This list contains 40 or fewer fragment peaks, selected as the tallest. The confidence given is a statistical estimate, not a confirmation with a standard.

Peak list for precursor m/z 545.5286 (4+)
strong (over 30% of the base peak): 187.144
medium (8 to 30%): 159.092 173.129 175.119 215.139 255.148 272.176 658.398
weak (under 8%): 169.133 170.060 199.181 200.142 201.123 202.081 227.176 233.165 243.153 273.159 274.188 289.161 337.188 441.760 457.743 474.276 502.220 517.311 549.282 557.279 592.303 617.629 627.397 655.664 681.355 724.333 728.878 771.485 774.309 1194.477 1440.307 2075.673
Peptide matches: {"TLNDMRQEYEQLIAK(cam)NR": "40%", "anything else": "60%"}
Matched peaks: y1 = 175.12 | y2 = 289.16 | y3 = 474.28 | y4++ = 273.16 | y5 = 658.40 | y6 = 771.49 | y15+++ = 655.66 | b2 = 215.14 | y7-NH3++ = 441.76 | a2 = 187.14 | internal-LI-CO = 199.18 | internal-LI = 227.18

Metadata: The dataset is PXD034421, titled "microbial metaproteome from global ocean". Organism(s): Escherichia coli. Marine planktonic community metaproteomes were collected from the Pacific, Atlantic and Southern Ocean across depths and three size fractions. The design compares size fractions and depth layers of the water column. Sample details: material: seawater plankton. The proteins had been digested by trypsin. Which instrument? Q Exactive.